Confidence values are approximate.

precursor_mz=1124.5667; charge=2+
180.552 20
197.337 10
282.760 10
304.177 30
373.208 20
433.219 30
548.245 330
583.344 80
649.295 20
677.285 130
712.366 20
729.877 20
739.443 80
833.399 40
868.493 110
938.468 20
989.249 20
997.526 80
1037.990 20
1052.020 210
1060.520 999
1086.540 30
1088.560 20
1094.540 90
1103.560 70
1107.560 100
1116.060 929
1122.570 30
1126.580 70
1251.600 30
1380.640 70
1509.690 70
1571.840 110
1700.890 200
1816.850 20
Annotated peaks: 304.177 is b2 | 373.208 is y3 | 433.219 is b3 | 548.245 is b4 | 583.344 is y5 | 649.295 is a5 | 677.285 is b5 | 739.443 is y6 | 833.399 is b13^2+ | 868.493 is y7 | 938.468 is b15^2+ | 997.526 is y8 | 1116.060 is p-17^2+ | 1122.570 is b9 | 1126.580 is y9 | 1251.600 is b10 | 1380.640 is b11 | 1509.690 is b12 | 1571.840 is y13 | 1700.890 is y14
Sequences that fit:
- FREDEGFIKEEERPLPEK (confidence 99%)
Modified residues: none | Theoretical neutral mass: 2247.1172 Da | Precursor error: +0.7 ppm | Share of listed intensity explained: 60% | Bond coverage: 10 of 17 | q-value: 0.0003 | Observed mass: 2247.119 Da | Residues the ladder does not order: F1-R2, G6-K9, P14-L15, P16-K18

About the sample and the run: Sample: Mus musculus. The sample was digested using trypsin. Data acquired on Q Exactive.